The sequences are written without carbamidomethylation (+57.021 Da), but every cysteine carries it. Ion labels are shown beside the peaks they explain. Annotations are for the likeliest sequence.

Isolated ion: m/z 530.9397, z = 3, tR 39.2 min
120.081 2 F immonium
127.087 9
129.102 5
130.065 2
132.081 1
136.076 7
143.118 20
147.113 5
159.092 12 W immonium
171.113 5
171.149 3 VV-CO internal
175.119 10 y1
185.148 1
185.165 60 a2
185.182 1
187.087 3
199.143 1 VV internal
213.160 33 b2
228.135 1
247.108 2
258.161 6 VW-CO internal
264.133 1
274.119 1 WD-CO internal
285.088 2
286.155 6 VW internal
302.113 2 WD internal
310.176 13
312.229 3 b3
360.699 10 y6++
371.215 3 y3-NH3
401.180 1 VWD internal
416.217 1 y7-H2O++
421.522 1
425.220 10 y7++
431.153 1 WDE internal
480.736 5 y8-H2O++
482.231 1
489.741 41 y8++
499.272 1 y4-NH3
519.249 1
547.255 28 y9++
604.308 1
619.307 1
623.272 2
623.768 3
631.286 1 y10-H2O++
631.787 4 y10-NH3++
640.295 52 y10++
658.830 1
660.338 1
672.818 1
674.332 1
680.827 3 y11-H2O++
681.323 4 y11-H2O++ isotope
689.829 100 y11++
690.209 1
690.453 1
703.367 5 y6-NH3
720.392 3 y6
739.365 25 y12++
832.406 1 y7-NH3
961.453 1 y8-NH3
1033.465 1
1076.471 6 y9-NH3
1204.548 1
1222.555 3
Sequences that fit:
1. IVVWDEEGFQGRR: 99%
Modifications: none; Elemental formula: C71H107N21O21; Monoisotopic mass: 1589.7950 Da; Matched intensity: 82%; From protein: Beta-crystallin A4 (CRYBA4, P11842); Precursor neutral mass: 1589.797 Da

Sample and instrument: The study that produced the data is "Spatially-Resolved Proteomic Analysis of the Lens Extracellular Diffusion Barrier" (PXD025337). Taxonomy: Bos taurus. Conditions of this sample: material: lens cortex (laser capture microdissected). Protein digestion was performed with trypsin. Acquired on Q Exactive Plus with HCD.